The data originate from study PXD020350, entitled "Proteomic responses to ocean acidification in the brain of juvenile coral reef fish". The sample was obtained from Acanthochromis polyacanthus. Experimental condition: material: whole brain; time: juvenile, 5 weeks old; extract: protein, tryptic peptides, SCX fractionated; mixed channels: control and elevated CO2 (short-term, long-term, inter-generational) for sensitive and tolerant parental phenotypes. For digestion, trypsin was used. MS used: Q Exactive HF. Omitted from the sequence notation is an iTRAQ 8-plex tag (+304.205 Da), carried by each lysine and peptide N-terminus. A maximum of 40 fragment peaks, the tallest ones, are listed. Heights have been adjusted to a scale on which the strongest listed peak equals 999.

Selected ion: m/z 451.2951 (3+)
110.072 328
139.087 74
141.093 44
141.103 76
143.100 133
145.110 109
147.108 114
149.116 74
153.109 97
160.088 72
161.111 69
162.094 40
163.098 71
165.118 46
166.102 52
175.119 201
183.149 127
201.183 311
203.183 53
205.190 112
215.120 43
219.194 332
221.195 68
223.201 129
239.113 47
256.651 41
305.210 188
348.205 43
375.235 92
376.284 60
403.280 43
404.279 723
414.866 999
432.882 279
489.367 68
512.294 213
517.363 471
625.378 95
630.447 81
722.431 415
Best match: VLIPLHTVR (confidence 99%)
Elemental formula: C56[13C]7H110N17[15N]O14
Calculated monoisotopic mass: 1350.8654 Da
Mass error: -1.4 ppm
Share of listed intensity explained: 46%
Bonds covered: 7 of 8
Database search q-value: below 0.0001
Precursor neutral mass: 1350.863 Da
Explained peaks: 175.119 y1, 375.235 y3, 512.294 y4, 256.651 y4^2, 625.378 y5, 722.431 y6, 404.279 b1, 517.363 b2, 630.447 b3, 376.284 a1, 489.367 a2, 239.113 HT internal, 348.205 PLH internal, 110.072 H immonium, 305.210 whole tag